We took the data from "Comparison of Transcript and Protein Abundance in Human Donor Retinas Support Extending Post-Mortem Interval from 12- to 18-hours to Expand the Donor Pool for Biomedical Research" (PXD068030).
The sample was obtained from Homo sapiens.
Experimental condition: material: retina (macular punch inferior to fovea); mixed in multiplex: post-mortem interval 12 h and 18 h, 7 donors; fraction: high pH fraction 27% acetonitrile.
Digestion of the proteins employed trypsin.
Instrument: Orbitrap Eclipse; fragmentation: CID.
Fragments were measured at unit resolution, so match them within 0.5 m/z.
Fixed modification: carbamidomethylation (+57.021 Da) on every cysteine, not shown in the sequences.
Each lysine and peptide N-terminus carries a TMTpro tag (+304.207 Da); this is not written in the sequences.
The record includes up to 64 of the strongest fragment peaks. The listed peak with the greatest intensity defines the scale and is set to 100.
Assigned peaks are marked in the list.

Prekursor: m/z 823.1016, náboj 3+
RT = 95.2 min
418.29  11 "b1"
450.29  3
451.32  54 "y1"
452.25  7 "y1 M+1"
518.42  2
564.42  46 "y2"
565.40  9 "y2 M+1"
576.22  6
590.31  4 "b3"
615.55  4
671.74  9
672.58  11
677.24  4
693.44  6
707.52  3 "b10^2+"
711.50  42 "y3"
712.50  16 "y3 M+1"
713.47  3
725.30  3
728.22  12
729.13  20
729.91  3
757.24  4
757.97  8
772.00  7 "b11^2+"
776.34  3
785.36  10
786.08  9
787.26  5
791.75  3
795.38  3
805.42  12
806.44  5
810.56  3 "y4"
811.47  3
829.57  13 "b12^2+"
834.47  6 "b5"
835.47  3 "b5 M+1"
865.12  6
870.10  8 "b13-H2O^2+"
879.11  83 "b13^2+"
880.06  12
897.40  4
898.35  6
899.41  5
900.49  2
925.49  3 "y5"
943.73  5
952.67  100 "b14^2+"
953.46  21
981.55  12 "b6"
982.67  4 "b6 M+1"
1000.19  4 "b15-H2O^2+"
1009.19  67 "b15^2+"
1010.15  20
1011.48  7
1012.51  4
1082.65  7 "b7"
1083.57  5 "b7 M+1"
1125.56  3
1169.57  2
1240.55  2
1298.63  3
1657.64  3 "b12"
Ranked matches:
1) LN(+0.98)GPFFTSEDEDVFLK: 0.95
Mods: deamidation on N2
Chemical formula: C102[13C]14H173N19[15N]4O35
Theoretical neutral mass: 2466.2816 Da
Share of listed intensity explained: 67%
Cleavages seen: 11 of 15
Protein match: Rod cGMP-specific 3',5'-cyclic phosphodiesterase subunit beta (PDE6B, P35913)
Position in protein: 196-211
Taxon: Homo sapiens
Observed mass: 2466.283 Da
Order not shown by the fragments: N2-G3, P4-F5, S8-D10